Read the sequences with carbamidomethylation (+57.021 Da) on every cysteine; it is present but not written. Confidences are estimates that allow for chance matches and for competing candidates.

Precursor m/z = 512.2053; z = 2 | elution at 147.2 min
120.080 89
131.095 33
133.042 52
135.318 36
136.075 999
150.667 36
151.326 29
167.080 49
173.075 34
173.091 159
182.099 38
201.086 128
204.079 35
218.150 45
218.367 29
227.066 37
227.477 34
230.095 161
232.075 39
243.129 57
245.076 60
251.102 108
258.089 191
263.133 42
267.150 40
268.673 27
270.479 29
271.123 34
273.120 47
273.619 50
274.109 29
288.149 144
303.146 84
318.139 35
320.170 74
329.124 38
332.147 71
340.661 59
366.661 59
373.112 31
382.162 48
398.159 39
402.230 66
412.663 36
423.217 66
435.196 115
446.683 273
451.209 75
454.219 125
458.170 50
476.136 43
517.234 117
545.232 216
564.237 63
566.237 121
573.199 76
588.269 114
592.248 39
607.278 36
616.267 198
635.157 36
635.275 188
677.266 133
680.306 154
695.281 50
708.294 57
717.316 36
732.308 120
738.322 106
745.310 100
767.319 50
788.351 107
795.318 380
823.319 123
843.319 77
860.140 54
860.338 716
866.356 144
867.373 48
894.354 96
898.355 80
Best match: EAYALCHC
Assignment confidence: tentative, 50%
Not ruled out: other - tentative, 50%
Identified fragments:
136.075: Y immonium
173.091: a2
680.306: a6
201.086: b2
823.319: y6
894.354: y7
708.294: b6
133.042: C(cam) immonium
476.136: y3

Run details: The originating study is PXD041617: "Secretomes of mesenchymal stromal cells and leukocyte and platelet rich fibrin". Origin (species): Homo sapiens. Conditioned media (48 h supplement-free culture or L-PRF), 3 kDa ultrafiltration, BCA assay, 10 µg protein trypsin digested; 0.5 µg peptides on Ultimate 3000 nano-LC with Orbitrap Exploris 480, label-free quantitation. Sample details: material: L-PRF conditioned medium; extract: conditioned medium, 3 kDa ultrafiltration. Protease: trypsin. MS/MS fragmentation: HCD.